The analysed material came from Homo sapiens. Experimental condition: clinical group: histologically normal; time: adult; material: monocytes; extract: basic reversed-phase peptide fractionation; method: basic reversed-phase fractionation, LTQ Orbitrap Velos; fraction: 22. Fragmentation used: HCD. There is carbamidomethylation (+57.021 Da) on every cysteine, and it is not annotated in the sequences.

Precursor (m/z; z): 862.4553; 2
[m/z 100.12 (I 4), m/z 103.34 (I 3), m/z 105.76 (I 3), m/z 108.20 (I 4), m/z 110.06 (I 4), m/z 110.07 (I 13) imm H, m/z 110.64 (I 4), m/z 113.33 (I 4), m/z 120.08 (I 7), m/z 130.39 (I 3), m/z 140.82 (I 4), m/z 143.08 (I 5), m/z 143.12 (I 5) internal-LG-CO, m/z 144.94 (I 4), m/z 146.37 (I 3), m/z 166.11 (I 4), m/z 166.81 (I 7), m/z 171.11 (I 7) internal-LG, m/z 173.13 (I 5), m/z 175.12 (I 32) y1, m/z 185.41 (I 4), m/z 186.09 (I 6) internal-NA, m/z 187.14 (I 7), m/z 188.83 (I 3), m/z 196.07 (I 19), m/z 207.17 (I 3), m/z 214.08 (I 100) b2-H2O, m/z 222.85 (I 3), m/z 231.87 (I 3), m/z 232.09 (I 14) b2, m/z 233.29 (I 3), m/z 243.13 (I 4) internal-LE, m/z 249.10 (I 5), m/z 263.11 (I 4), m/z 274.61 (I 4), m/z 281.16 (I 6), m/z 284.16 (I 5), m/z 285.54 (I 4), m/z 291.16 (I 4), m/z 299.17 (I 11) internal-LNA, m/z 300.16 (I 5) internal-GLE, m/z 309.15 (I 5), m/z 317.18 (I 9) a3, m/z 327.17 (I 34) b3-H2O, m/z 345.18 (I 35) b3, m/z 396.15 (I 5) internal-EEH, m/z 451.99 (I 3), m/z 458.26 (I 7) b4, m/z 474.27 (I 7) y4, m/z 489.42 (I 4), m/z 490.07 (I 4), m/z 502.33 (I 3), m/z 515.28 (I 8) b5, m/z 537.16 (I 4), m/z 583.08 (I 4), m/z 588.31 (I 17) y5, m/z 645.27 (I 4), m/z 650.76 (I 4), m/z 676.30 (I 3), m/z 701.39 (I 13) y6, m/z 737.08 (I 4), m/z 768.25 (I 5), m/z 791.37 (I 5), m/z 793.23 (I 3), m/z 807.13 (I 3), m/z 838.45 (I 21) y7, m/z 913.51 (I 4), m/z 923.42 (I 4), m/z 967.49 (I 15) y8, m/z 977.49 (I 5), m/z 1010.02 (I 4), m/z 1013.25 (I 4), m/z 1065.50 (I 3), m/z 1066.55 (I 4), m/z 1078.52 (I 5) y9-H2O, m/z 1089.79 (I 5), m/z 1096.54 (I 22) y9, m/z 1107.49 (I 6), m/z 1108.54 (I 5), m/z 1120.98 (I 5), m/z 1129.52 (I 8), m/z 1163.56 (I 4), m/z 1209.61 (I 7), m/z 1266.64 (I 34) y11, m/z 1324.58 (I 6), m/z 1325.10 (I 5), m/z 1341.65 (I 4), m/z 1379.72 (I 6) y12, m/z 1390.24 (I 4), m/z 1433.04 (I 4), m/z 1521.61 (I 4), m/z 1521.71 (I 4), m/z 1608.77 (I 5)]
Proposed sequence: (+43.01)-STLLGLEEHLNALDR
P(correct): 0.99
Theoretical neutral mass: 1722.8901 Da | Protein's organism: Homo sapiens | Stretches of unproven order: S1-T2, A12-D14